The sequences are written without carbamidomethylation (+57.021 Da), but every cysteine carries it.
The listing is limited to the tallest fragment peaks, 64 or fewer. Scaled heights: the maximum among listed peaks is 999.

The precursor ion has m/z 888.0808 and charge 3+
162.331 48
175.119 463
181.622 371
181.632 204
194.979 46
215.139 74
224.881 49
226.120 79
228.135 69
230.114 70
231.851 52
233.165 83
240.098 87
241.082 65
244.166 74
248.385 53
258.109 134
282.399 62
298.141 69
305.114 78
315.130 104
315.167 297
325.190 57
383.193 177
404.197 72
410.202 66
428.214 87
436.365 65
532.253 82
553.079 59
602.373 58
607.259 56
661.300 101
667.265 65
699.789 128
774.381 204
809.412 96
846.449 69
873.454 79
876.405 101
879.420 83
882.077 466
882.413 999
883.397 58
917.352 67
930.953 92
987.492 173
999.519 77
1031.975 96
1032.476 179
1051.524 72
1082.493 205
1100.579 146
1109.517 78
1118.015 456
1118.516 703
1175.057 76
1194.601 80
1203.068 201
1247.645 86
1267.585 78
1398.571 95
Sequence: QEGIATSDNFMQAFLNVLEQCPK and a sodium ion in place of a proton (+21.982 Da), position not fixed by the fragments (prob. 0.90)
Neutral mass: 2661.221 Da
What each peak is: 228.135 (internal-LN); 230.114 (a2); 240.098 (b2-H2O); 241.082 (b2-NH3); 244.166 (y2); 258.109 (b2); 315.130 (b3); 404.197 (y3); 410.202 (b4-H2O); 428.214 (b4); 532.253 (y4); 661.300 (y5); 774.381 (y6); 873.454 (y7); 882.077 (prec-H2O(3+)); 882.413 (prec-NH3(3+)); 987.492 (y8); 1031.975 (y17(2+)); 1032.476 (y17(2+) M+1); 1082.493 (y18(2+)); 1100.579 (y9); 1118.015 (y19(2+)); 1118.516 (y19(2+) M+1); 1203.068 (y21(2+)); 1247.645 (y10); 1267.585 (y22(2+)); 1398.571 (b13-NH3)

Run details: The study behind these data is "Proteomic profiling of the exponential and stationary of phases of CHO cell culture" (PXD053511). The sample was sourced from Cricetulus griseus. Digestion: trypsin. Setup: Orbitrap Eclipse, HCD.